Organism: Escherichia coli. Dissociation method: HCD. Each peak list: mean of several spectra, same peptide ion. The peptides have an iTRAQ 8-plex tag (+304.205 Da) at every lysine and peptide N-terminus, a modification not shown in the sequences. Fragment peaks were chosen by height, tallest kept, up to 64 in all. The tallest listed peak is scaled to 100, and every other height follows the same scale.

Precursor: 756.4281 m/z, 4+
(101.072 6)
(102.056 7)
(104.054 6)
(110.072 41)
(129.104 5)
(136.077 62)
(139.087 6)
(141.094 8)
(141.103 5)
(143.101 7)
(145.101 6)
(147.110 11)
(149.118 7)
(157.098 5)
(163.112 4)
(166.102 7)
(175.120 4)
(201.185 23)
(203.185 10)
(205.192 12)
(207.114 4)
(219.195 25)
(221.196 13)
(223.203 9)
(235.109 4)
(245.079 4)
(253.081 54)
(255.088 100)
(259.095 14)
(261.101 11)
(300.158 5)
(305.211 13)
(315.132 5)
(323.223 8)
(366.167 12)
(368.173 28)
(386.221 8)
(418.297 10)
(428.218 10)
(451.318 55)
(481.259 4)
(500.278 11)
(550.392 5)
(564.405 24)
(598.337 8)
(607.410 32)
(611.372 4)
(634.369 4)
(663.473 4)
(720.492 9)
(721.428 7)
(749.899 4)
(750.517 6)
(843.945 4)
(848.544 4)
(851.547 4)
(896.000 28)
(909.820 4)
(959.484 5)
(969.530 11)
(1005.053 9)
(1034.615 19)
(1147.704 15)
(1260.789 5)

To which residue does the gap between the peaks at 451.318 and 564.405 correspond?
Peak-to-peak difference 113.087; matches leucine or isoleucine (L/I), residue mass 113.084.

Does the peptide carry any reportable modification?
No, nothing to report.

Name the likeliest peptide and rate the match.
LLKEEGYSFDFAYTSVLK
Confidence: high

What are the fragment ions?
102.06 imm. E | 136.08 imm. Y | 305.21 cleaved tag | 418.30 b1 | 451.32 y1 | 564.41 y2 | 611.37 b5(2+) | 663.47 y3 | 721.43 b7(2+) | 750.52 y4 | 851.55 y5 | 896.00 b10(2+) | 969.53 b11(2+) | 1005.05 b12(2+) | 1260.79 b6-H2O

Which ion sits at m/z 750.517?
m/z: 750.517 | Ion: y4 | Description: the last 4 residues (SVLK), charge 1+

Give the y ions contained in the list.
y1, y2, y3, y4 and y5.

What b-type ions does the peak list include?
b1, b5, b7, b10, b11 and b12.